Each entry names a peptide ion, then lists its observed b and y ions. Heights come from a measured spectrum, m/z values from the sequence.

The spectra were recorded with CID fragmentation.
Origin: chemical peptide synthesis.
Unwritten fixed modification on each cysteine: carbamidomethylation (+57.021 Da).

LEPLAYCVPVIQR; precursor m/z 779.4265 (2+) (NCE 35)
    243.134 [0.004] <b2+>
    303.178 [0.011] <y2+>
    340.187 [0.005] <b3+>
    416.262 [0.015] <y3+>
    436.245 [0.001] <y7++>
    453.271 [0.009] <b4+>
    515.330 [0.005] <y4+>
    524.308 [0.053] <b5+>
    553.295 [0.002] <y9++>
    612.383 [0.150] <y5+>
    658.363 [1.000] <y11++>
    687.371 [0.074] <b6+>
    711.451 [0.050] <y6+>
    722.884 [0.008] <y12++>
    847.402 [0.033] <b7+>
    871.482 [0.105] <y7+>
    946.470 [0.111] <b8+>
    1034.545 [0.147] <y8+>
    1043.523 [0.005] <b9+>
    1105.582 [0.060] <y9+>
    1142.591 [0.014] <b10+>
    1218.666 [0.002] <y10+>
    1255.676 [0.015] <b11+>
    1315.719 [0.023] <y11+>
    1383.734 [0.007] <b12+>

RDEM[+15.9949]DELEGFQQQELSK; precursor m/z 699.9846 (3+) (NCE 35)
    201.093 [0.001] <b3++>
    234.145 [0.147] <y2+>
    238.639 [0.001] <y4++>
    272.135 [0.010] <b2+>
    274.610 [0.001] <b4++>
    302.669 [0.001] <y5++>
    332.124 [0.004] <b5++>
    347.229 [0.131] <y3+>
    366.698 [0.024] <y6++>
    396.645 [0.020] <b6++>
    401.178 [0.007] <b3+>
    453.187 [0.069] <b7++>
    476.271 [0.232] <y4+>
    504.261 [0.133] <y8++>
    546.219 [0.102] <b9++>
    548.213 [0.027] <b4+>
    597.293 [0.093] <y10++>
    604.330 [0.219] <y5+>
    619.753 [0.249] <b10++>
    653.836 [0.050] <y11++>
    663.240 [0.029] <b5+>
    683.783 [0.163] <b11++>
    718.357 [0.014] <y12++>
    732.389 [0.314] <y6+>
    747.812 [0.187] <b12++>
    775.870 [0.006] <y13++>
    792.283 [0.151] <b6+>
    811.841 [0.401] <b13++>
    849.388 [0.006] <y14++>
    860.447 [0.318] <y7+>
    876.362 [0.383] <b14++>
    905.367 [0.156] <b7+>
    913.909 [0.004] <y15++>
    932.905 [1.000] <b15++>
    971.423 [0.002] <y16++>
    976.421 [0.567] <b16++>
    1007.516 [0.076] <y8+>
    1034.410 [0.276] <b8+>
    1064.537 [0.189] <y9+>
    1091.431 [0.145] <b9+>
    1193.580 [0.039] <y10+>
    1238.499 [0.062] <b10+>
    1306.664 [0.004] <y11+>
    1366.558 [0.023] <b11+>
    1435.706 [0.001] <y12+>
    1494.617 [0.003] <b12+>
    1550.733 [0.001] <y13+>
    1622.675 [0.001] <b13+>
    1751.718 [0.001] <b14+>

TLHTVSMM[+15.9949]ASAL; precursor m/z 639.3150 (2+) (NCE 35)
    203.139 [0.078] <y2+>
    290.171 [0.076] <y3+>
    352.198 [0.033] <b3+>
    361.208 [0.056] <y4+>
    453.246 [0.019] <b4+>
    494.733 [0.258] <b9++>
    508.244 [0.489] <y5+>
    532.249 [0.026] <y10++>
    538.249 [0.339] <b10++>
    552.314 [0.353] <b5+>
    573.768 [1.000] <b11++>
    588.791 [0.008] <y11++>
    726.316 [0.121] <y7+>
    770.387 [0.122] <b7+>
    825.384 [0.018] <y8+>
    917.422 [0.176] <b8+>
    926.432 [0.027] <y9+>
    988.459 [0.223] <b9+>
    1063.491 [0.020] <y10+>
    1075.491 [0.367] <b10+>
    1146.528 [0.076] <b11+>

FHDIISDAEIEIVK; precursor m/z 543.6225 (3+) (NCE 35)
    200.584 [0.002] <b3++>
    244.658 [0.009] <y4++>
    246.181 [0.104] <y2+>
    257.126 [0.004] <b4++>
    285.135 [0.018] <b2+>
    301.200 [0.054] <y5++>
    313.668 [0.049] <b5++>
    357.184 [0.087] <b6++>
    359.265 [0.117] <y3+>
    365.721 [0.065] <y6++>
    401.239 [0.205] <y7++>
    414.698 [0.213] <b7++>
    450.217 [0.522] <b8++>
    458.753 [0.182] <y8++>
    488.308 [0.438] <y4+>
    502.269 [0.271] <y9++>
    513.246 [0.111] <b4+>
    514.738 [0.485] <b9++>
    558.811 [0.022] <y10++>
    571.280 [0.120] <b10++>
    601.392 [1.000] <y5+>
    615.353 [0.006] <y11++>
    626.330 [0.386] <b5+>
    635.801 [0.177] <b11++>
    692.343 [0.270] <b12++>
    713.362 [0.142] <b6+>
    730.435 [0.756] <y6+>
    741.396 [0.004] <y13++>
    741.877 [0.545] <b13++>
    801.472 [0.183] <y7+>
    828.389 [0.215] <b7+>
    899.426 [0.113] <b8+>
    916.499 [0.092] <y8+>
    1003.531 [0.065] <y9+>
    1028.468 [0.097] <b9+>
    1141.552 [0.002] <b10+>
    1270.595 [0.017] <b11+>
    1383.679 [0.003] <b12+>

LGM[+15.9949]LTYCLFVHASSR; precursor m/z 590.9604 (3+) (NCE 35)
    171.113 [0.011] <b2+>
    175.095 [0.009] <y3++>
    175.119 [0.009] <y1+>
    262.151 [0.024] <y2+>
    279.143 [0.033] <y5++>
    318.148 [0.159] <b3+>
    328.677 [0.026] <y6++>
    349.183 [0.034] <y3+>
    402.212 [0.093] <y7++>
    420.220 [0.049] <y4+>
    431.232 [0.095] <b4+>
    458.754 [0.060] <y8++>
    532.280 [0.101] <b5+>
    538.769 [0.247] <y9++>
    557.279 [0.102] <y5+>
    620.301 [0.554] <y10++>
    656.347 [0.044] <y6+>
    670.824 [1.000] <y11++>
    676.331 [0.006] <b11++>
    695.343 [0.026] <b6+>
    711.849 [0.026] <b12++>
    727.366 [0.885] <y12++>
    798.881 [0.011] <b14++>
    803.416 [0.176] <y7+>
    829.395 [0.481] <y14++>
    855.374 [0.019] <b7+>
    916.500 [0.016] <y8+>
    968.458 [0.018] <b8+>
    1076.531 [0.012] <y9+>
    1115.526 [0.008] <b9+>
    1214.595 [0.002] <b10+>
    1239.594 [0.003] <y10+>

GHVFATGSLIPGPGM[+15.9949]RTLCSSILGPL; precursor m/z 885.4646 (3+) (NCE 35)
    286.176 [0.111] <y3+>
    294.156 [0.008] <b3+>
    307.158 [0.002] <b6++>
    379.185 [0.002] <b8++>
    399.260 [0.105] <y4+>
    435.727 [0.009] <b9++>
    441.224 [0.009] <b4+>
    492.269 [0.024] <b10++>
    512.262 [0.048] <b5+>
    512.344 [0.048] <y5+>
    540.795 [0.019] <b11++>
    569.306 [0.016] <b12++>
    599.376 [0.022] <y6+>
    608.840 [0.016] <y11++>
    613.309 [0.025] <b6+>
    646.343 [0.008] <b14++>
    670.331 [0.022] <b7+>
    682.357 [0.028] <y12++>
    686.408 [0.045] <y7+>
    710.868 [0.023] <y13++>
    757.363 [0.077] <b8+>
    759.394 [0.069] <y14++>
    797.912 [0.046] <b16++>
    836.431 [1.000] <y16++>
    846.439 [0.062] <y8+>
    848.435 [0.101] <b17++>
    870.447 [0.115] <b9+>
    959.523 [0.023] <y9+>
    983.531 [0.523] <b10+>
    984.993 [0.324] <b19++>
    993.032 [0.039] <y19++>
    1021.542 [0.021] <y20++>
    1028.509 [0.099] <b20++>
    1060.571 [0.022] <y10+>
    1072.066 [0.114] <y21++>
    1080.584 [0.035] <b11+>
    1107.585 [0.018] <y22++>
    1128.567 [0.563] <b22++>
    1137.605 [0.030] <b12+>
    1181.119 [0.014] <y23++>
    1216.672 [0.023] <y11+>
    1230.653 [0.012] <y24++>
    1234.658 [0.086] <b13+>
    1291.679 [0.003] <b14+>
    1299.182 [0.006] <y25++>
    1363.707 [0.014] <y12+>
    1420.729 [0.005] <y13+>
    1438.715 [0.013] <b15+>
    1517.781 [0.004] <y14+>
    1594.816 [0.002] <b16+>
    1671.856 [0.019] <y16+>
    1695.864 [0.001] <b17+>

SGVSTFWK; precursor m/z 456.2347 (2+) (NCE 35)
    145.061 [0.043] <b2+>
    147.113 [0.026] <y1+>
    244.129 [0.256] <b3+>
    291.158 [0.001] <y4++>
    331.161 [0.060] <b4+>
    333.192 [0.063] <y2+>
    334.674 [0.008] <y5++>
    384.208 [0.188] <y6++>
    412.719 [0.012] <y7++>
    432.209 [0.019] <b5+>
    480.261 [0.085] <y3+>
    579.277 [0.018] <b6+>
    581.308 [0.165] <y4+>
    668.340 [1.000] <y5+>
    765.357 [0.046] <b7+>
    767.409 [0.197] <y6+>
    824.430 [0.031] <y7+>

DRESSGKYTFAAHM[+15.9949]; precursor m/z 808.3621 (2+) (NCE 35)
    272.135 [0.004] <b2+>
    303.112 [0.078] <y2+>
    374.149 [0.041] <y3+>
    401.178 [0.008] <b3+>
    445.186 [0.026] <y4+>
    488.210 [0.002] <b4+>
    575.242 [0.014] <b5+>
    586.273 [0.003] <b10++>
    592.255 [0.032] <y5+>
    608.277 [0.004] <y11++>
    632.263 [0.014] <b6+>
    657.310 [0.016] <b12++>
    672.798 [0.015] <y12++>
    693.302 [0.074] <y6+>
    725.839 [1.000] <b13++>
    750.849 [0.468] <y13++>
    760.358 [0.095] <b7+>
    856.366 [0.064] <y7+>
    923.422 [0.070] <b8+>
    984.461 [0.014] <y8+>
    1024.469 [0.033] <b9+>
    1041.482 [0.017] <y9+>
    1128.514 [0.015] <y10+>
    1171.538 [0.064] <b10+>
    1215.546 [0.022] <y11+>
    1242.575 [0.114] <b11+>
    1313.612 [0.181] <b12+>
    1344.589 [0.016] <y12+>
    1450.671 [0.015] <b13+>

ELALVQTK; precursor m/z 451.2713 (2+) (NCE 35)
    147.113 [0.011] <y1+>
    243.134 [0.041] <b2+>
    248.160 [0.056] <y2+>
    294.689 [0.013] <y5++>
    314.171 [0.022] <b3+>
    330.208 [0.079] <y6++>
    376.219 [0.836] <y3+>
    386.750 [0.002] <y7++>
    427.255 [0.037] <b4+>
    475.287 [1.000] <y4+>
    526.324 [0.021] <b5+>
    588.372 [0.122] <y5+>
    654.382 [0.007] <b6+>
    659.409 [0.163] <y6+>
    755.430 [0.008] <b7+>
    772.493 [0.002] <y7+>

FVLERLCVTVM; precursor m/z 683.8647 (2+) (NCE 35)
    247.144 [0.029] <b2+>
    249.127 [0.139] <y2+>
    323.190 [0.007] <b5++>
    350.174 [0.095] <y3+>
    360.228 [0.027] <b3+>
    449.243 [0.076] <y4+>
    459.747 [0.037] <b7++>
    489.271 [0.029] <b4+>
    504.254 [0.015] <y8++>
    509.281 [0.077] <b8++>
    559.805 [0.409] <b9++>
    560.796 [0.129] <y9++>
    609.273 [1.000] <y5+>
    609.339 [1.000] <b10++>
    610.331 [0.346] <y10++>
    645.372 [0.078] <b5+>
    722.358 [0.036] <y6+>
    758.456 [0.128] <b6+>
    878.459 [0.043] <y7+>
    918.487 [0.159] <b7+>
    1007.501 [0.050] <y8+>
    1017.555 [0.510] <b8+>
    1118.603 [0.259] <b9+>
    1120.585 [0.153] <y9+>
    1217.671 [0.079] <b10+>
    1219.654 [0.018] <y10+>

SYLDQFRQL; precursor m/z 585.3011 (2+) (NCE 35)
    251.103 [0.540] <b2+>
    260.160 [0.125] <y2+>
    282.169 [0.004] <y4++>
    346.198 [0.045] <y5++>
    364.187 [0.262] <b3+>
    403.711 [0.006] <y6++>
    416.262 [0.621] <y3+>
    455.725 [0.156] <b7++>
    460.253 [0.685] <y7++>
    479.214 [0.243] <b4+>
    519.754 [1.000] <b8++>
    541.785 [0.099] <y8++>
    563.330 [0.866] <y4+>
    607.272 [0.191] <b5+>
    691.389 [0.448] <y5+>
    754.341 [0.268] <b6+>
    806.416 [0.948] <y6+>
    910.442 [0.567] <b7+>
    919.500 [0.804] <y7+>
    1038.500 [0.131] <b8+>

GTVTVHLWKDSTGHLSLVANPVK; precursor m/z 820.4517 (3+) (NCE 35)
    246.181 [0.005] <y2+>
    258.145 [0.006] <b3+>
    298.164 [0.017] <b6++>
    314.195 [0.009] <y6++>
    343.234 [0.090] <y3+>
    359.193 [0.021] <b4+>
    414.253 [0.010] <y8++>
    457.277 [0.049] <y4+>
    458.261 [0.042] <b5+>
    511.793 [0.015] <b9++>
    528.314 [0.071] <y5+>
    539.324 [0.064] <y10++>
    567.835 [0.064] <y11++>
    569.306 [0.024] <b10++>
    595.320 [0.100] <b6+>
    612.822 [0.023] <b11++>
    618.359 [0.029] <y12++>
    627.382 [0.149] <y6+>
    661.875 [0.175] <y13++>
    663.346 [0.034] <b12++>
    708.404 [0.175] <b7+>
    719.388 [0.129] <y14++>
    740.466 [0.163] <y7+>
    760.386 [0.289] <b14++>
    783.436 [0.215] <y15++>
    827.499 [0.333] <y8+>
    860.444 [0.081] <b16++>
    876.476 [0.400] <y16++>
    894.483 [0.117] <b8+>
    916.986 [0.088] <b17++>
    933.018 [0.312] <y17++>
    940.583 [0.307] <y9+>
    966.521 [0.230] <b18++>
    1001.547 [1.000] <y18++>
    1002.039 [1.000] <b19++>
    1022.578 [0.050] <b9+>
    1051.081 [0.198] <y19++>
    1059.061 [0.767] <b20++>
    1077.641 [0.057] <y10+>
    1101.605 [0.231] <y20++>
    1107.587 [0.065] <b21++>
    1134.663 [0.060] <y11+>
    1137.605 [0.104] <b10+>
    1151.139 [0.039] <y21++>
    1157.121 [0.286] <b22++>
    1201.663 [0.004] <y22++>
    1224.637 [0.043] <b11+>
    1235.711 [0.027] <y12+>
    1322.743 [0.030] <y13+>
    1325.685 [0.014] <b12+>
    1382.706 [0.046] <b13+>
    1437.770 [0.038] <y14+>
    1519.765 [0.002] <b14+>
    1565.865 [0.010] <y15+>
    1632.849 [0.006] <b15+>
    1719.881 [0.002] <b16+>
    1751.944 [0.012] <y16+>
    1865.028 [0.005] <y17+>
    1932.034 [0.001] <b18+>

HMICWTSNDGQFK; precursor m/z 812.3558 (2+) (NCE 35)
    269.107 [0.224] <b2+>
    294.181 [0.054] <y2+>
    382.191 [0.104] <b3+>
    398.185 [0.003] <y7++>
    415.178 [0.001] <b6++>
    422.240 [0.008] <y3+>
    458.694 [0.001] <b7++>
    479.261 [0.292] <y4+>
    541.749 [0.003] <y9++>
    542.221 [0.099] <b4+>
    573.229 [0.002] <b9++>
    594.288 [0.050] <y5+>
    621.764 [0.032] <y10++>
    665.769 [0.007] <b11++>
    678.306 [0.006] <y11++>
    708.331 [0.075] <y6+>
    728.301 [0.167] <b5+>
    739.303 [0.035] <b12++>
    743.826 [0.064] <y12++>
    795.363 [0.230] <y7+>
    829.348 [0.092] <b6+>
    896.411 [0.346] <y8+>
    916.380 [0.035] <b7+>
    1030.423 [0.037] <b8+>
    1082.490 [0.351] <y9+>
    1145.450 [0.368] <b9+>
    1202.472 [0.023] <b10+>
    1242.521 [0.663] <y10+>
    1330.530 [0.156] <b11+>
    1355.605 [1.000] <y11+>
    1477.599 [0.092] <b12+>
    1486.645 [0.177] <y12+>

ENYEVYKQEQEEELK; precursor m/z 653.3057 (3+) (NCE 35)
    195.123 [0.001] <y3++>
    244.093 [0.021] <b2+>
    260.197 [0.047] <y2+>
    324.166 [0.001] <y5++>
    388.195 [0.029] <y6++>
    389.239 [0.180] <y3+>
    407.156 [0.013] <b3+>
    452.717 [0.018] <y7++>
    463.716 [0.005] <b7++>
    516.746 [0.051] <y8++>
    518.282 [0.447] <y4+>
    527.746 [0.003] <b8++>
    536.199 [0.011] <b4+>
    580.793 [0.548] <y9++>
    592.267 [0.021] <b9++>
    647.325 [0.064] <y5+>
    662.325 [1.000] <y10++>
    711.859 [0.784] <y11++>
    720.818 [0.005] <b11++>
    775.383 [0.153] <y6+>
    776.380 [0.552] <y12++>
    785.339 [0.007] <b12++>
    798.330 [0.009] <b6+>
    849.860 [0.035] <b13++>
    857.912 [0.293] <y13++>
    904.426 [0.095] <y7+>
    906.402 [0.021] <b14++>
    914.934 [0.012] <y14++>
    926.425 [0.008] <b7+>
    1032.484 [0.066] <y8+>
    1054.484 [0.001] <b8+>
    1160.579 [0.004] <y9+>
    1183.527 [0.002] <b9+>
    1311.585 [0.001] <b10+>
    1422.711 [0.002] <y11+>
    1551.754 [0.001] <y12+>